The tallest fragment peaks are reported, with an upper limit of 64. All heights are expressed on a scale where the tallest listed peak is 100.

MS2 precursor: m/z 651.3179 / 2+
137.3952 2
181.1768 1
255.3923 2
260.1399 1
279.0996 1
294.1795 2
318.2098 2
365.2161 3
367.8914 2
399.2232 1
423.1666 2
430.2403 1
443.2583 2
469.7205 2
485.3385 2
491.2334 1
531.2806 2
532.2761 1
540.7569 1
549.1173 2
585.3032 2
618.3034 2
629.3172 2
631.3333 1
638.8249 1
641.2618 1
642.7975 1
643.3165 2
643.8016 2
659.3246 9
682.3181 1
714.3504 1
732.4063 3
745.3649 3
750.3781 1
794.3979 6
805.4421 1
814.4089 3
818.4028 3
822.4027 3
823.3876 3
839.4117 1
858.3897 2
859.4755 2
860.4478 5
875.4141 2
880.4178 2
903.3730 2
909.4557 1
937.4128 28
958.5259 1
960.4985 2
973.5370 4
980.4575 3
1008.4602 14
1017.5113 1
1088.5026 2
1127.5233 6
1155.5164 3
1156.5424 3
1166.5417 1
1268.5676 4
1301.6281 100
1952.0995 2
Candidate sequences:
* (cam)-RPGYGAYDAFK	leaning
Observed mass: 1300.621 Da
Explained peaks: 294.1795: y2, 365.2161: y3, 631.3333: a6, 642.7975: parent-NH3++, 643.3165: y5, 659.3246: b6, 714.3504: y6, 794.3979: a7, 822.4027: b7, 937.4128: b8, 980.4575: a9, 1008.4602: b9, 1088.5026: y10, 1127.5233: a10, 1155.5164: b10, 1301.6281: parent

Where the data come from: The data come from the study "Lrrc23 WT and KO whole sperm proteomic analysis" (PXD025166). This sample is of Mus musculus origin. The sample was digested using trypsin. Note that the instrument was timsTOF Pro.